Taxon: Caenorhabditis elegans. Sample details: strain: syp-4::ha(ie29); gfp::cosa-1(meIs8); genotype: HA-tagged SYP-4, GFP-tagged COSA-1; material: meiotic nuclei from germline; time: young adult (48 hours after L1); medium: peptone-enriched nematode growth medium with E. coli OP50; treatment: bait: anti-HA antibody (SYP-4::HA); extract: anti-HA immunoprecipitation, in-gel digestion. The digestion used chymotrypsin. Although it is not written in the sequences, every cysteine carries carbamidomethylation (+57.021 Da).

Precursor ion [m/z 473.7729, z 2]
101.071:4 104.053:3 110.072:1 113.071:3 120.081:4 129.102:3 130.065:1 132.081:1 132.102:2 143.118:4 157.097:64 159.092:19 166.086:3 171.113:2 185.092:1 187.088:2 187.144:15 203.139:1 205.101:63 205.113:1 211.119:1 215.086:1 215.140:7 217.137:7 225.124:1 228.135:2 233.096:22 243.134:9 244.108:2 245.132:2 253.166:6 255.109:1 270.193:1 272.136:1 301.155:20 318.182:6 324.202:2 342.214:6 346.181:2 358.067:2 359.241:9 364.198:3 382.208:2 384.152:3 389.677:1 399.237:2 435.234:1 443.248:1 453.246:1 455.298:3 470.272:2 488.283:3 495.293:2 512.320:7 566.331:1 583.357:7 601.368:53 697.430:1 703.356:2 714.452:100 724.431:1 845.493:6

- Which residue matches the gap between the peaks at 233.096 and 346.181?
  The gap amounts to 113.085; the matching residue is leucine or isoleucine (L/I) at residue mass 113.084.

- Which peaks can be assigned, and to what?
  imm M = 104.053, y1 = 132.102, y2 = 203.139, a2 = 205.101, b2-H2O = 215.086, int. LE-CO = 215.140, int. ML-CO = 217.137, int. LE-H2O = 225.124, b2 = 233.096, int. LE = 243.134, int. ML = 245.132, int. IR = 270.193, a3 = 318.182, y3-NH3 = 342.214, b3 = 346.181, y3 = 359.241, b6-NH3++ = 364.198, int. EIR = 399.237, y4-NH3 = 455.298, int. EIRA = 470.272, int. LEIR = 512.320, y5-H2O = 583.357, y5 = 601.368, y6-NH3 = 697.430, y6 = 714.452, y7 = 845.493

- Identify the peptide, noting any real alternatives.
  TMLEIRAL
Confidence in the match: 99%

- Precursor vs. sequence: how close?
  The theoretical value, m/z 473.7731, yields a relative error of -0.5 ppm.

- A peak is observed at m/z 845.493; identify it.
  The m/z 845.493 peak is y7, meaning the last 7 residues (MLEIRAL), charge 1+.

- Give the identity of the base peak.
  Ion y6 is the peak at m/z 714.452: the last 6 residues (LEIRAL), charge 1+.

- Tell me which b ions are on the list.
  b2 and b3.